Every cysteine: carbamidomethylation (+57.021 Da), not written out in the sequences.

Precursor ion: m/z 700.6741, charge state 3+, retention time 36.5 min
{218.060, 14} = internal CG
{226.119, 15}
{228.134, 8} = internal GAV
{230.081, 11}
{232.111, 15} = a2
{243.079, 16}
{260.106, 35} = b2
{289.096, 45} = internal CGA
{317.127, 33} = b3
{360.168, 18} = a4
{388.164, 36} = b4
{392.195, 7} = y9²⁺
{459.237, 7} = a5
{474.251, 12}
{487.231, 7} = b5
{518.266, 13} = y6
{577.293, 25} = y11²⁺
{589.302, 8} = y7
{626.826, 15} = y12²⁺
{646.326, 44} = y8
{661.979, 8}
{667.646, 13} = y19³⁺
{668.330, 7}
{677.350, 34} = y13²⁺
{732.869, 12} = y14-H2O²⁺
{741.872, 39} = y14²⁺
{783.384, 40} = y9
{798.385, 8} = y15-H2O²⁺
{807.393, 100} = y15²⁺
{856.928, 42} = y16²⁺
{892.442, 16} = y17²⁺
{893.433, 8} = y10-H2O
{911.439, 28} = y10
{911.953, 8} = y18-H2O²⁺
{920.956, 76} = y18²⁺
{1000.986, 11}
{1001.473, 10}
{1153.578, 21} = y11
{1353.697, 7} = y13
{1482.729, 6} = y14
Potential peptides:
* VCGAVMETVK[GG]QHGAGAGGTR | confident
Modifications: a diglycine remnant of ubiquitin on K10
Theoretical neutral mass: 2099.0000 Da
Explained intensity: 90%
Bond coverage: 14 of 19
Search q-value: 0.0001
Protein: 5-aminolevulinate synthase, non-specific, mitochondrial (Alas1, Q8VC19)
Protein positions: 264-283
Protein's organism: Mus musculus

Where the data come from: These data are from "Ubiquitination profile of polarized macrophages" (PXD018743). This sample is of Mus musculus origin. Experimental condition: material: macrophages; treatment: lipopolysaccharide; extract: K-ε-GG ubiquitin remnant peptide enrichment. The digest was prepared with trypsin. The instrument was Q Exactive, and the fragmentation method was HCD.